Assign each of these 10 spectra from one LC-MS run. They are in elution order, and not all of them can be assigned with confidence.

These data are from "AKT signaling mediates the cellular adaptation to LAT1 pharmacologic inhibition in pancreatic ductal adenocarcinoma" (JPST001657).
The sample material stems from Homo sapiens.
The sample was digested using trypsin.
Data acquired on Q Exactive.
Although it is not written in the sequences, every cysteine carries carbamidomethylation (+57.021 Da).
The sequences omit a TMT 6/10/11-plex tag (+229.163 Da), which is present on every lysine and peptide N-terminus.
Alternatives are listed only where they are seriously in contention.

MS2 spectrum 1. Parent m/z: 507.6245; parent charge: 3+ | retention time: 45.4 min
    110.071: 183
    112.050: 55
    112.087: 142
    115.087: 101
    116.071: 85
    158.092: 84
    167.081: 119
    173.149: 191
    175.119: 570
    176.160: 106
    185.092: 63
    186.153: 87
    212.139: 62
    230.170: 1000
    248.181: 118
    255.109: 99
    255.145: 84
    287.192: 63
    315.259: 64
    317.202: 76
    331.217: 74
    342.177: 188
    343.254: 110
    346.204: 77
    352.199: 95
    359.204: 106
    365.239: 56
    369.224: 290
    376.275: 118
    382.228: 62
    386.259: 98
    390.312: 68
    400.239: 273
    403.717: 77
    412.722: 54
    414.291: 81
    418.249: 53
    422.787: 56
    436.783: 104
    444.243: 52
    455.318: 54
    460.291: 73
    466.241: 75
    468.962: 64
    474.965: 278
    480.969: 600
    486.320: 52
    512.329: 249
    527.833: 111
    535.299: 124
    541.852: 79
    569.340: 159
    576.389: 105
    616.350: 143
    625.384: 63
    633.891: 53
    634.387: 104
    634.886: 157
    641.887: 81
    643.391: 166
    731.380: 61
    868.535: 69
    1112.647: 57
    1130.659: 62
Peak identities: [(112.087, "R-NH3 immonium"), (158.092, "y1-NH3"), (175.119, "y1"), (230.170, "intact tag"), (331.217, "b1"), (342.177, "y3-NH3"), (359.204, "y3"), (400.239, "b2-H3PO4"), (474.965, "precursor-H3PO4^3"), (512.329, "y7^2"), (569.340, "y5")]
Sequences that fit:
* TS[+79.9663]PKPLPSR	highly likely

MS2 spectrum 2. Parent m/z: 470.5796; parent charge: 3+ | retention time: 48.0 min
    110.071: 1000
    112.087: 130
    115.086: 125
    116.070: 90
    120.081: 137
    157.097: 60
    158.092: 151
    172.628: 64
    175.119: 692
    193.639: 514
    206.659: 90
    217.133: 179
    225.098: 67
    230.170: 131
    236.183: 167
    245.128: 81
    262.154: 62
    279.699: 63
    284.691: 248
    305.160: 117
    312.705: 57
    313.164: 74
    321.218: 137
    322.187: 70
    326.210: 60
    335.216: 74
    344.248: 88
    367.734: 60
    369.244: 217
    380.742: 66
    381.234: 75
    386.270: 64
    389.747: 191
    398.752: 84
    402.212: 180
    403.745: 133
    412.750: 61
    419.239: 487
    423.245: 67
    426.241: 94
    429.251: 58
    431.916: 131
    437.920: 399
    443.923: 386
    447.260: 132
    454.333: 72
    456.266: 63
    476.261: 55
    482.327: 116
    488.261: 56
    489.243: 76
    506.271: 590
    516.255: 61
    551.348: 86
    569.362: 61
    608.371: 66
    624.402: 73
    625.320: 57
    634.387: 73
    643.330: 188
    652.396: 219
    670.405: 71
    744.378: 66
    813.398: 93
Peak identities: [(110.071, "H immonium"), (112.087, "R-NH3 immonium"), (120.081, "F immonium"), (158.092, "y1-NH3"), (175.119, "y1"), (193.639, "b1^2"), (225.098, "internal HS"), (230.170, "intact tag"), (245.128, "y4-NH3^2"), (284.691, "b3-H3PO4^2"), (305.160, "y2-NH3"), (313.164, "y5-H2O^2"), (322.187, "y2"), (335.216, "b4-H3PO4^2"), (386.270, "b1"), (402.212, "y3-NH3"), (403.745, "b5-H3PO4^2"), (419.239, "y3"), (437.920, "precursor-H3PO4^3"), (447.260, "b6-H3PO4^2"), (482.327, "b2-NH3"), (488.261, "y4-H2O"), (489.243, "y4-NH3"), (506.271, "y4"), (625.320, "y5-H2O"), (643.330, "y5"), (744.378, "y6"), (813.398, "y7-H3PO4")]
Sequences that fit:
* RLS[+79.9663]THSPFR	almost certain

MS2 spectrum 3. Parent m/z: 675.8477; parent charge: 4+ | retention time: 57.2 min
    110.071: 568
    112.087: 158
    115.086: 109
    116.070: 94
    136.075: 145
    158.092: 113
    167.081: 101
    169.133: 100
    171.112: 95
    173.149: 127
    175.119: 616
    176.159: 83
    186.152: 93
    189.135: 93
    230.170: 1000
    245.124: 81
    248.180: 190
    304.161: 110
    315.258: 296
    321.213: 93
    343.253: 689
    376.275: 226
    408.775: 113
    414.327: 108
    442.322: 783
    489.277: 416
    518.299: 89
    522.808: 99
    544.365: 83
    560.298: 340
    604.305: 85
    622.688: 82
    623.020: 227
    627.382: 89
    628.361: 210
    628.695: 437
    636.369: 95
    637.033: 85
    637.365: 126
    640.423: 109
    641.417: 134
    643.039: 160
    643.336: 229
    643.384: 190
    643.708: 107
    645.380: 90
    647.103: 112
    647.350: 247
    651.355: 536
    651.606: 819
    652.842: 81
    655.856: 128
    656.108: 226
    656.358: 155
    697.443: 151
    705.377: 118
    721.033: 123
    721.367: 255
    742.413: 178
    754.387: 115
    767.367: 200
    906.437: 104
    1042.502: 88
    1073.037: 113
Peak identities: [(110.071, "H immonium"), (112.087, "R-NH3 immonium"), (136.075, "Y immonium"), (158.092, "y1-NH3"), (175.119, "y1"), (230.170, "intact tag"), (245.124, "y2-NH3"), (315.258, "a1"), (343.253, "b1"), (414.327, "a2"), (442.322, "b2"), (489.277, "y4"), (560.298, "y9^2"), (604.305, "y5"), (640.423, "b4"), (643.336, "y11-H3PO4^2"), (651.355, "precursor-H3PO4^4"), (651.606, "precursor-H3PO4^4 iso1"), (697.443, "b5"), (742.413, "b12-H3PO4^2"), (767.367, "y6"), (906.437, "y7-NH3")]
Sequences that fit:
* LVPTGPTHREPS[+79.9663]PVRYDNLSR	highly likely

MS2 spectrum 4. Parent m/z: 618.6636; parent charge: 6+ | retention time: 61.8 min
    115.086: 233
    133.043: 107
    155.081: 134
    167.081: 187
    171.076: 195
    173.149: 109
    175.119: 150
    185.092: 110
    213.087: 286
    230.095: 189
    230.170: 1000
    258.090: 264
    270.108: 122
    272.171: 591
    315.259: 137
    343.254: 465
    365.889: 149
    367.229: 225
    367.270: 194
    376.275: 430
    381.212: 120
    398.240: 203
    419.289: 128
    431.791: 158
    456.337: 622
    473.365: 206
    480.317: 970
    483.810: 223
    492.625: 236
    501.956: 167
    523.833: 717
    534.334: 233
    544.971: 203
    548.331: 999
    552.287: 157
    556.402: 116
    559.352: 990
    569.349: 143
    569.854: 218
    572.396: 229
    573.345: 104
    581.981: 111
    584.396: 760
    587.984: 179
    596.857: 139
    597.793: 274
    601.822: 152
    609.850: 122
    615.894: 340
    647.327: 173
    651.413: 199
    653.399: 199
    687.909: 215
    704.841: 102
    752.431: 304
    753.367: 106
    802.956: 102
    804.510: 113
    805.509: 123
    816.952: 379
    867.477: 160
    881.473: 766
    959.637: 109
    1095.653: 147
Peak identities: [(133.043, "C(cam) immonium"), (167.081, "internal SP-H2O"), (185.092, "internal SP"), (230.095, "internal PC-CO"), (230.170, "intact tag"), (258.090, "internal PC"), (365.889, "b5^3"), (367.229, "b1"), (367.270, "y2^2"), (376.275, "y1"), (398.240, "b6^3"), (419.289, "b3^2"), (431.791, "y3^2"), (480.317, "b2"), (483.810, "b4^2"), (523.833, "y5^2"), (548.331, "b5^2"), (559.352, "y6^2"), (596.857, "b6^2"), (615.894, "y7^2"), (651.413, "y8^2"), (653.399, "b7^2"), (687.909, "b8-H3PO4^2"), (752.431, "b9-H3PO4^2"), (816.952, "b10-H3PO4^2"), (867.477, "y12-NH3^2"), (881.473, "b11-H3PO4^2"), (959.637, "y4"), (1095.653, "b5")]
Sequences that fit:
* HIKEEPLS[+79.9663]EEEPCTSTAIASPEKK	almost certain

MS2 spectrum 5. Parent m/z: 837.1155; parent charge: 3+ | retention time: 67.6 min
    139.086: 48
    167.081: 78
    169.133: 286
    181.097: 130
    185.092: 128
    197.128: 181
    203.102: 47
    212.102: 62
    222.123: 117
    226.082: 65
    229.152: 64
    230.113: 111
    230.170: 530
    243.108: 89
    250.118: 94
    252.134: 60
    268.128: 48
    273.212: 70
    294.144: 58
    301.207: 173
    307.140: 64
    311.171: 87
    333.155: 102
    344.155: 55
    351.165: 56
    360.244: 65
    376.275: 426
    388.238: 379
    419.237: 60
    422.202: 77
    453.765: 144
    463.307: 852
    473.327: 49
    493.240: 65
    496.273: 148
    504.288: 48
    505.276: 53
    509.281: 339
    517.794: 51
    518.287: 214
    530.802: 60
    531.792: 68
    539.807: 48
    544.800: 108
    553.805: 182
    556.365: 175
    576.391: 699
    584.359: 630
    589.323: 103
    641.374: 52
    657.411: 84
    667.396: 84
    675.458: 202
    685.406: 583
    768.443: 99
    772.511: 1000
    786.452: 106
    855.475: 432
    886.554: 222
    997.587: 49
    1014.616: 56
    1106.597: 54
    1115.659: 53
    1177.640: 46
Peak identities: [(167.081, "internal SP-H2O"), (169.133, "internal PV-CO"), (185.092, "internal SP"), (197.128, "internal PV"), (203.102, "internal TT"), (212.102, "internal NP"), (230.113, "internal TQ"), (230.170, "intact tag"), (243.108, "internal QN"), (273.212, "a1"), (301.207, "b1"), (311.171, "internal NPV"), (344.155, "internal TQN"), (360.244, "a2"), (376.275, "y1"), (388.238, "b2"), (463.307, "y2"), (556.365, "a4"), (576.391, "y3"), (584.359, "b4"), (657.411, "a5"), (667.396, "b5-H2O"), (675.458, "y4"), (685.406, "b5"), (768.443, "b6-H2O"), (772.511, "y5"), (786.452, "b6"), (855.475, "b7-H3PO4"), (886.554, "y6"), (997.587, "y7-NH3"), (1014.616, "y7"), (1115.659, "y8")]
Sequences that fit:
* ASPVTTS[+79.9663]PTAATTQNPVLSK	highly likely

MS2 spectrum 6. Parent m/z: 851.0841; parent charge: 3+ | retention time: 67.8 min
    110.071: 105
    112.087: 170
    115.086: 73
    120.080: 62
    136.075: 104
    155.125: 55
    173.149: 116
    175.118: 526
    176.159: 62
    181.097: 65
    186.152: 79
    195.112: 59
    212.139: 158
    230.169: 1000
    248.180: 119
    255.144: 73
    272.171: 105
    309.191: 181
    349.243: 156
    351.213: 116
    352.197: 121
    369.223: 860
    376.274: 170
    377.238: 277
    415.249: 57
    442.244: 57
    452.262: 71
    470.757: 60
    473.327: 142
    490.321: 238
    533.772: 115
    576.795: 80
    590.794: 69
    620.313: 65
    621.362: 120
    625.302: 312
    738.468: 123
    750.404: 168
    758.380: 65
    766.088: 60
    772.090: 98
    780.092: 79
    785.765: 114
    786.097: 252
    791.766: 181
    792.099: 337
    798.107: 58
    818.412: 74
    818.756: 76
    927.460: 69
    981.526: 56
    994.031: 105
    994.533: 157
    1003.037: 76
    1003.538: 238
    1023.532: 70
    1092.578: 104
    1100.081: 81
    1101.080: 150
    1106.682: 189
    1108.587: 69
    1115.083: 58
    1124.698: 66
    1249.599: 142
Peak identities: [(112.087, "R-NH3 immonium"), (120.080, "F immonium"), (175.118, "y1"), (230.169, "intact tag"), (255.144, "y2-NH3"), (272.171, "y2"), (349.243, "a1"), (351.213, "y3-H2O"), (352.197, "y3-NH3"), (369.223, "y3"), (377.238, "b1"), (452.262, "y4-H3PO4"), (490.321, "b2"), (533.772, "b6^2"), (590.794, "b7^2"), (621.362, "b3"), (625.302, "b8-H3PO4^2"), (750.404, "b4"), (1106.682, "y8-H3PO4"), (1249.599, "b8-H3PO4")]
Sequences that fit:
* FLMECRNS[+79.9663]PVTKT[+79.9663]PPR	highly likely

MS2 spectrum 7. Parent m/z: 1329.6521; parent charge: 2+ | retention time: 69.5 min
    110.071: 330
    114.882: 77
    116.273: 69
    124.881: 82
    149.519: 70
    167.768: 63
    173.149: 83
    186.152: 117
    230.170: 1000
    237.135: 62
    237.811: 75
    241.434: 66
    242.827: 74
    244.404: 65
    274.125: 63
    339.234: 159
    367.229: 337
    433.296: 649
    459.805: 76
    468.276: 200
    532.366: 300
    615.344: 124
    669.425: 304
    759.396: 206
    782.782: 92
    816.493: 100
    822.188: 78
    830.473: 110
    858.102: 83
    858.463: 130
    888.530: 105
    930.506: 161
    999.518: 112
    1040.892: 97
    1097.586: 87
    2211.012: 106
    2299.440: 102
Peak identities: [(110.071, "H immonium"), (230.170, "intact tag"), (237.135, "internal HV"), (339.234, "a1"), (367.229, "b1"), (433.296, "y2"), (468.276, "b2"), (532.366, "y3"), (615.344, "b3"), (669.425, "y4"), (759.396, "b5"), (816.493, "y5"), (830.473, "a6"), (858.463, "b6"), (1097.586, "b9-H2O")]
Sequences that fit:
* HTFSGVASVES[+79.9663]SSGEAFHVGK	less likely
* HTFSGVASVESSS[+79.9663]GEAFHVGK	less likely
* HTFSGVAS[+79.9663]VESSSGEAFHVGK	less likely
* HTFSGVASVESS[+79.9663]SGEAFHVGK	less likely
These differ only in where the modification sits.

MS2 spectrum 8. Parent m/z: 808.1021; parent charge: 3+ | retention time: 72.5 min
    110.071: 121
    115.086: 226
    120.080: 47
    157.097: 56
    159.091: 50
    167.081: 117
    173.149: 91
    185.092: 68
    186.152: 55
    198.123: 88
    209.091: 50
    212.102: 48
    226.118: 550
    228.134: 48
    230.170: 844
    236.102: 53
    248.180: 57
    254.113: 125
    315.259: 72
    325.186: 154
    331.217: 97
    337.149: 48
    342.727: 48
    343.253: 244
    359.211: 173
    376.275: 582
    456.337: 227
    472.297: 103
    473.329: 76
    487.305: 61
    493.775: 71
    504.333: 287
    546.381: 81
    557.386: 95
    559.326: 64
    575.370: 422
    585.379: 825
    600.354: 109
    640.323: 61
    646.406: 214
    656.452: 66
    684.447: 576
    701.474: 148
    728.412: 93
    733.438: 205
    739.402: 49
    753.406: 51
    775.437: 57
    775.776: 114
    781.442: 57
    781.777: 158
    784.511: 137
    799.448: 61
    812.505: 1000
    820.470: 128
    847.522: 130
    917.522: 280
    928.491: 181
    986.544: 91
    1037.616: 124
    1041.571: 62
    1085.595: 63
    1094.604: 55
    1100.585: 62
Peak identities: [(120.080, "F immonium"), (230.170, "intact tag"), (331.217, "a1"), (359.211, "b1"), (376.275, "y1"), (472.297, "b2"), (546.381, "y3"), (600.354, "b3"), (728.412, "b4"), (733.438, "y5-NH3"), (739.402, "b11-H3PO4^2"), (775.437, "precursor-H3PO4^3"), (775.776, "precursor-H3PO4^3 iso1"), (781.442, "b5-H2O"), (799.448, "b5"), (847.522, "y6"), (928.491, "b6"), (1041.571, "b7")]
Sequences that fit:
* ELQQAELPNRS[+79.9663]PGFGIK	almost certain

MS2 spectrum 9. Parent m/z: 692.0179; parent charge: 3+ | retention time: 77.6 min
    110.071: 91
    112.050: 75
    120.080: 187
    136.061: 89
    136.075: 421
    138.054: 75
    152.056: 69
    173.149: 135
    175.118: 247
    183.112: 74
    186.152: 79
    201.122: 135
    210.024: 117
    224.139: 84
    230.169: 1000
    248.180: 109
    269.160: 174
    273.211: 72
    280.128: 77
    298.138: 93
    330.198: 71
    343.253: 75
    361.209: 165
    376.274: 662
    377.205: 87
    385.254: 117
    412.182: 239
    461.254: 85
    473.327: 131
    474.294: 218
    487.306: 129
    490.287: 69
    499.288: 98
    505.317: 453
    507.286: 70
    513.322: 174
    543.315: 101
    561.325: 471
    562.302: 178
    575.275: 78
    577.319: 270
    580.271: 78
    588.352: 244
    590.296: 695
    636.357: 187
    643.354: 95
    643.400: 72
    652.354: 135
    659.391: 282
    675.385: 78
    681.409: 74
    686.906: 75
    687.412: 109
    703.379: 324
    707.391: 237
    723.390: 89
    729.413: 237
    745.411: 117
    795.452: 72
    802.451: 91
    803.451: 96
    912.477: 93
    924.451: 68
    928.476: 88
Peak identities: [(230.169, "intact tag"), (361.209, "b1"), (376.274, "y1"), (474.294, "b2"), (487.306, "y2-H2O"), (505.317, "y2"), (543.315, "b3-H2O"), (561.325, "b3"), (588.352, "y3-CH4SO"), (652.354, "y3"), (659.391, "y4-CH4SO"), (723.390, "y4"), (729.413, "b5"), (912.477, "b7-H3PO4")]
Sequences that fit:
* MLSPANS[+79.9663]LDIAM[+15.9949]EK	almost certain

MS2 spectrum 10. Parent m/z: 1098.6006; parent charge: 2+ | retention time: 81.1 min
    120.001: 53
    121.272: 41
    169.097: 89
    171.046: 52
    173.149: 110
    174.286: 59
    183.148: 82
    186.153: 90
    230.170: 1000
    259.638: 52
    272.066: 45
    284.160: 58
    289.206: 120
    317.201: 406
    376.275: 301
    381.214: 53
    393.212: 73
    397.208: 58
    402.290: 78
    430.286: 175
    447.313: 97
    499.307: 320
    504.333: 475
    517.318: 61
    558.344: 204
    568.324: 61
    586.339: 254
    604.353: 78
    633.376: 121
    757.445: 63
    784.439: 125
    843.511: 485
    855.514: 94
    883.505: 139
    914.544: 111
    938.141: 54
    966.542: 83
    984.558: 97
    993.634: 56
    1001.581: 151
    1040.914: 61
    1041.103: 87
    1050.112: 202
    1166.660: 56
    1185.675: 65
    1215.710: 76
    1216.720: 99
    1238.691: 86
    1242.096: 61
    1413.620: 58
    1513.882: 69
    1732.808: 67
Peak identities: [(169.097, "internal AP"), (230.170, "intact tag"), (289.206, "a1"), (317.201, "b1"), (376.275, "y1"), (397.208, "internal PLEG"), (402.290, "a2"), (430.286, "b2"), (447.313, "y2"), (499.307, "b3-H2O"), (504.333, "y3"), (517.318, "b3"), (586.339, "b4-H2O"), (604.353, "b4"), (633.376, "y4"), (784.439, "b6-H3PO4"), (843.511, "y6"), (883.505, "b7-H3PO4"), (914.544, "y7"), (984.558, "b8-H3PO4"), (1001.581, "y8"), (1215.710, "y10"), (1216.720, "y10 iso1")]
Sequences that fit:
* SLSSPT[+79.9663]VTLSAPLEGAK	about even
* SLSS[+79.9663]PTVTLSAPLEGAK	about even
These differ only in where the modification sits.